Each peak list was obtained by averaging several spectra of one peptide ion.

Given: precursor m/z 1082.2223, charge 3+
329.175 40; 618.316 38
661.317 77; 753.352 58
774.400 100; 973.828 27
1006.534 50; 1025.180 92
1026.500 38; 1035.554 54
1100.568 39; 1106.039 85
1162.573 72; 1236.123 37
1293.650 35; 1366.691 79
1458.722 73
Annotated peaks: {"y6": 618.316, "y21^2": 1106.039, "y22^2": 1162.573, "y23^2": 1236.123, "y27^2": 1458.722, "b4": 329.175, "b7": 661.317, "b8": 774.400}
Ranking:
1) TAGVGQFLFISSAGIYKPTEEPPHVEGDAVK - 60%
2) none of these - 40%

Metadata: This sample is of Zea mays origin. Fragmentation used: CID.